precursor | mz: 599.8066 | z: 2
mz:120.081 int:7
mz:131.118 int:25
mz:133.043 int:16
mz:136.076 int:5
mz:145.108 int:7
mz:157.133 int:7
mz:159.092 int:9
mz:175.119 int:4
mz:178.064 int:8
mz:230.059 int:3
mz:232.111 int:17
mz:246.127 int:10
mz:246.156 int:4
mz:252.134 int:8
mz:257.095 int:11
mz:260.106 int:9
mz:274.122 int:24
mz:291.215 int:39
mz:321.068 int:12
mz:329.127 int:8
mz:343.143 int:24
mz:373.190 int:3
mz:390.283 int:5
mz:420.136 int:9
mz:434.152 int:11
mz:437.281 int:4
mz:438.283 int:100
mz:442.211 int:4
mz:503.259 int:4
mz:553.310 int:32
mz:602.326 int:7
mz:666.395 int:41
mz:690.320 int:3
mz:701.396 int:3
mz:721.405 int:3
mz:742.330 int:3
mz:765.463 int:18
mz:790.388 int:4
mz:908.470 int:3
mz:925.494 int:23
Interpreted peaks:
m/z 120.08: F immonium
m/z 133.04: C(cam) immonium
m/z 145.11: tag ion
m/z 232.11: internal-C[+57.0215]V-CO
m/z 246.13: a2
m/z 260.11: internal-C[+57.0215]V
m/z 274.12: b2
m/z 291.22: y1
m/z 321.07: internal-C[+57.0215]C[+57.0215]
m/z 373.19: internal-C[+57.0215]VL
m/z 420.14: internal-C[+57.0215]C[+57.0215]V
m/z 434.15: b3
m/z 438.28: y2
m/z 553.31: y3
m/z 666.40: y4
m/z 765.46: y5
m/z 908.47: y6-NH3
m/z 925.49: y6
Best hit: LC[+57.0215]C[+57.0215]VLDFK[+144.1021], probability 99%
Modifications: carbamidomethylation on C2, carbamidomethylation on C3 and an iTRAQ 4-plex tag on K8 | Formula: C50[13C]3H87N12[15N]O14S2 | Monoisotopic mass: 1197.6008 Da | Mass error: -1.8 ppm | Share of listed intensity explained: 71% | Cleavages seen: 6 of 7 | From protein: Beta-defensin 22 (Defb22, Q8BVC1) | Taxon: Mus musculus | Measured neutral mass: 1197.599 Da

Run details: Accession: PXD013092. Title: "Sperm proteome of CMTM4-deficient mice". Sample origin: Mus musculus. Sample details: material: sperm; itraq mix: Cmtm4 knockout and wild type. The digesting enzyme was trypsin. Measurements were performed with Q Exactive as the instrument.